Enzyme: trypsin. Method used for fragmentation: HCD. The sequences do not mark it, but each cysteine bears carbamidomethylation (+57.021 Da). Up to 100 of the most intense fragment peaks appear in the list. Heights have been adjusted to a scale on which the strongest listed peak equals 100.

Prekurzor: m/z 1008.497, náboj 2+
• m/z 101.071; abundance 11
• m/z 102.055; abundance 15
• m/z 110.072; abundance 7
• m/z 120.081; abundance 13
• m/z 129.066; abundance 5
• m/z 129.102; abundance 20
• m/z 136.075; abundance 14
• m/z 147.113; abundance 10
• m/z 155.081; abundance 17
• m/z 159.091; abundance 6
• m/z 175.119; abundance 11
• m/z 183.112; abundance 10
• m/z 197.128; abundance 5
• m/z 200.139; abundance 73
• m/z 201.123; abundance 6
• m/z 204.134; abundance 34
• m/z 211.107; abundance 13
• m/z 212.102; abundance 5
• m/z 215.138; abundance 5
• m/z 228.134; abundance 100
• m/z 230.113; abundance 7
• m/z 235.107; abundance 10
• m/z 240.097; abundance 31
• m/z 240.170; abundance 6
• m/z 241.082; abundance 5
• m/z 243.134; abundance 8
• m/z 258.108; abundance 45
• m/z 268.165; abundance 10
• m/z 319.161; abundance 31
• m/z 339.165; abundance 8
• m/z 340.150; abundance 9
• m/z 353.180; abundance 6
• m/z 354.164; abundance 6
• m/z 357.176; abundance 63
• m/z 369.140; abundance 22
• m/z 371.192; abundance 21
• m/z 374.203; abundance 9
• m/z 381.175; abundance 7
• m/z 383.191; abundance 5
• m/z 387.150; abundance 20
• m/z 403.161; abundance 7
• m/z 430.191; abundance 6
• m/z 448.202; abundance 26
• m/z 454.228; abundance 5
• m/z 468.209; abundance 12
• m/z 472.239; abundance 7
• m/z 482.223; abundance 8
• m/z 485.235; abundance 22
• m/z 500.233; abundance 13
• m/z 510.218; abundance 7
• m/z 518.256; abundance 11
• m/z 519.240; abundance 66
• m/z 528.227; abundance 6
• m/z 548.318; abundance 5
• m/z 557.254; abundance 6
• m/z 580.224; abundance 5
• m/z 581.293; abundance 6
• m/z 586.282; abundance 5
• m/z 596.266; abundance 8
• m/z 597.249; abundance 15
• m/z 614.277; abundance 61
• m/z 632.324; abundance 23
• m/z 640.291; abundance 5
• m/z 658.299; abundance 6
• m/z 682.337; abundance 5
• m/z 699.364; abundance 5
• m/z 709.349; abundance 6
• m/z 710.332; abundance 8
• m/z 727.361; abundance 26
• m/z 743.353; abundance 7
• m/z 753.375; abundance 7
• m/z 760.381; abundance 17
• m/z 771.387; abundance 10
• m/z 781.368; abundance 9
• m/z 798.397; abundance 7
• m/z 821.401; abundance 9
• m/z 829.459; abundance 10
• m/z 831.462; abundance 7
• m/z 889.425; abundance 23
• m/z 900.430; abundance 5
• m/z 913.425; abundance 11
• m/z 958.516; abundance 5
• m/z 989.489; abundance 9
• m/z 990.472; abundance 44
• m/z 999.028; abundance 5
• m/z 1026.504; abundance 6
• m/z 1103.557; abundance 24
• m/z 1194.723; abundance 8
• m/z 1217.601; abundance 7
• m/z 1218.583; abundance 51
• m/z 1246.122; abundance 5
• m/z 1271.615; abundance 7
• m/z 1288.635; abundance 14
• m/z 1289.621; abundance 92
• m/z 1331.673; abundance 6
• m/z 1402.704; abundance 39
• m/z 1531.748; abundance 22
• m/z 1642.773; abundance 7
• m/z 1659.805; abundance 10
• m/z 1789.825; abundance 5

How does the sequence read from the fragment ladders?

With m/z 1008.497 and charge 2+, the precursor has a neutral mass of 2014.979 Da.

The y ladder begins at 19.018 (water plus a proton) and is read from the C-terminus:
y1 147.113: +128.095 = K
y2 204.134: +57.021 = G
y3 319.161: +115.027 = tentatively D
y4 448.202: +129.041 = E
y5 519.240: +71.038 = A
y6 632.324: +113.084 = L/I
y7 760.381: +128.057 = Q
y8 889.425: +129.044 = E
y9 990.472: +101.047 = T
y10 1103.557: +113.085 = L/I
y11 1218.583: +115.026 = D
y12 1289.621: +71.038 = A
y13 1402.704: +113.083 = L/I
y14 1531.748: +129.044 = E
y15 1659.805: +128.057 = Q
The gap from the last y ion to the whole peptide (MH+) is 356.18, which corresponds to a gap (residues unknown)

b ladder from the N-terminus, baseline proton = 1.007:
b2 228.134: +227.127 = a gap that may be A + R, or L/I + N, or Q + V (this step gives no order)
b3 357.176: +129.042 = E
b4 485.235: +128.059 = Q
b5 614.277: +129.042 = E
b6 727.361: +113.084 = L/I
b7 798.397: +71.036 = A
b8 913.425: +115.028 = D
b9 1026.504: +113.079 = L/I

From these steps alone: <gap 227.127>EQELADLTEQLAE<gap 115.027>GK. I and L are not distinguished.

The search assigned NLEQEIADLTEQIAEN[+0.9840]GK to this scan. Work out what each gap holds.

227.127: NL, 227.127 by calculation
115.027: N[+0.9840], 115.027 by calculation
Peptide mass: 2014.969 Da (calculated).

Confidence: 99%
Marked peaks: imm(Q) at 101.071, imm(E) at 102.055, y1-H2O at 129.102, y1 at 147.113, int(LT-H2O) at 197.128, a2 at 200.139, y2 at 204.134, b2-NH3 at 211.107, int(LT) at 215.138, b2 at 228.134, int(EQ-CO) at 230.113, int(EQ-H2O) at 240.097, int(LE) at 243.134, int(EQ) at 258.108, y3 at 319.161, b3-H2O at 339.165, b3-NH3 at 340.150, int(LEQ-H2O) at 353.180, b3 at 357.176, int(EQE-H2O) at 369.140, int(LEQ) at 371.192, int(EQE) at 387.150, y4-H2O at 430.191, y4 at 448.202, b4-NH3 at 468.209, int(LTEQ) at 472.239, b4 at 485.235, int(LEQE) at 500.233, y5 at 519.240, a5 at 586.282, b5-H2O at 596.266, b5-NH3 at 597.249, b5 at 614.277, y6 at 632.324, a6 at 699.364, b6-H2O at 709.349, b6-NH3 at 710.332, b6 at 727.361, y7-NH3 at 743.353, y7 at 760.381, b7-NH3 at 781.368, b7 at 798.397, y15-H2O++ at 821.401, y8 at 889.425, b8 at 913.425, y9 at 990.472, b9 at 1026.504, y10 at 1103.557, y11 at 1218.583, y12-H2O at 1271.615, y12 at 1289.621, y13 at 1402.704, y14 at 1531.748, y15-NH3 at 1642.773, y15 at 1659.805